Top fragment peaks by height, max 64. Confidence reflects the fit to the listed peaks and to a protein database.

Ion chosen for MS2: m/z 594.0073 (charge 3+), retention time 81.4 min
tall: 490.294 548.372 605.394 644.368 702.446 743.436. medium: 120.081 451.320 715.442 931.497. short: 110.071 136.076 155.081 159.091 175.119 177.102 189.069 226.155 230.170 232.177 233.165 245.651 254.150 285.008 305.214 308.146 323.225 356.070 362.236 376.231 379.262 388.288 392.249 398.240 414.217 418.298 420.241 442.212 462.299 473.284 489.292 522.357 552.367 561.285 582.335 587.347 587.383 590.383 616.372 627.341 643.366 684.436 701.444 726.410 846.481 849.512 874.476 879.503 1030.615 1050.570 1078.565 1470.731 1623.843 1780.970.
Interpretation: (tmtpro)-GQPGVMGFPGPK(tmtpro) 0.99
Modifications: a TMTpro tag on the N-terminus and a TMTpro tag on K12
Formula: C69[13C]14H132N16[15N]4O20S
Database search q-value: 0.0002
Neutral mass: 1779.000 Da
Peak labels: 120.081 F immonium, 155.081 internal PG, 189.069 internal MG, 254.150 internal PGV, 305.214 whole tag, 362.236 b1+, 442.212 internal PGVMG, 451.320 y1+, 462.299 a2+, 490.294 b2+, 548.372 y2+, 587.347 b3+, 587.383 y3-H2O+, 605.394 y3+, 616.372 a4+, 627.341 b4-NH3+, 644.368 b4+, 684.436 y4-H2O+, 702.446 y4+, 715.442 a5+, 726.410 b5-NH3+, 743.436 b5+, 846.481 a6+, 849.512 y5+, 874.476 b6+, 931.497 b7+, 1050.570 a8+, 1078.565 b8+

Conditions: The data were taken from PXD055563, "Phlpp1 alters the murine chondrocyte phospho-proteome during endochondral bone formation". Sample: Mus musculus. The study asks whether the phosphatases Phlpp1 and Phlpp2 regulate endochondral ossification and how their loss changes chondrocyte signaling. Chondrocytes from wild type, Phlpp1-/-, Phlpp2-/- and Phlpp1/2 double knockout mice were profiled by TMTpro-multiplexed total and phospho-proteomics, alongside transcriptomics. Conditions of this sample: material: chondrocytes; extract: total protein (unenriched); fraction: 03. The peptides come from proteins digested with trypsin. MS used: Orbitrap Fusion Lumos.